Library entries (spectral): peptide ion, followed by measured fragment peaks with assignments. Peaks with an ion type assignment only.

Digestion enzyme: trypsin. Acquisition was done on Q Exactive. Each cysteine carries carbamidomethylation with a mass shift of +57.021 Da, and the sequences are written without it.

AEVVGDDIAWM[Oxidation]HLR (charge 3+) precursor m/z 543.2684
171.148 28 internal VV-CO
173.091 72 a2
175.118 22 y1
199.143 8 internal VV
201.086 100 b2
288.081 19 internal GDD
288.201 3 y2
300.153 32 b3
387.148 9 internal VGDD
425.260 3 y3
572.294 12 y4
615.285 30 y10++
664.820 19 y11++
694.374 19 y5-CH4SO
714.355 4 y12++
758.370 28 y5
765.408 37 y6-CH4SO
829.407 48 y6
1165.565 7 y10-CH4SO
1229.570 13 y10
Chance of being right: 99%

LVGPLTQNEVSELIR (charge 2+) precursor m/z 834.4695
155.080 19 internal GP
175.118 27 y1
185.163 35 a2
213.158 5 b2
268.164 20 internal GPL
288.200 4 y2
369.211 4 internal GPLT
401.283 8 y3
617.358 41 y5
699.878 51 y12++
716.427 29 y6
719.385 10 y13-H2O++
728.388 61 y13++
845.466 19 y7
959.509 66 y8
1070.547 9 y9-NH3
1087.566 68 y9
1188.612 100 y10
1301.691 9 y11
1455.771 44 y13
Chance of being right: 99%

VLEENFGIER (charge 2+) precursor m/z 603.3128
171.111 2 internal GI
175.118 21 y1
185.164 82 a2
213.158 41 b2
215.137 7 internal LE-CO
243.132 11 internal LE
304.160 11 y2
474.265 33 y4
621.333 15 y5
735.373 32 y6
864.417 44 y7
975.449 8 y8-H2O
976.440 10 y8-NH3
993.458 100 y8
1106.542 13 y9
Chance of being right: 99%

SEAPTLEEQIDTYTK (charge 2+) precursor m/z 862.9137
147.111 10 y1
171.111 15 internal PT-CO
181.096 9 internal PT-H2O
189.086 12 a2
199.106 16 internal PT
217.080 76 b2
248.159 9 y2
288.117 17 b3
441.234 5 internal PTLE
512.268 21 y4
627.295 12 y5
719.355 100 y12++
740.376 15 y6
754.875 10 y13++
868.435 4 y7
997.475 34 y8
1126.519 63 y9
1239.605 30 y10
1340.648 16 y11
1437.698 38 y12
Chance of being right: 99%

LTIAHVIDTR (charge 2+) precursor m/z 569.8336
175.118 24 y1
187.143 16 a2
197.127 6 b2-H2O
209.102 4 internal AH
215.138 23 b2
276.165 100 y2
310.210 13 b3-H2O
370.704 9 y6++
406.221 4 y7++
465.241 4 internal HVID
504.273 10 y4
513.287 2 y9++
536.315 4 b5
603.342 17 y5
635.384 4 b6
740.400 26 y6
811.437 22 y7
863.494 8 b8
924.523 7 y8
Chance of being right: 99%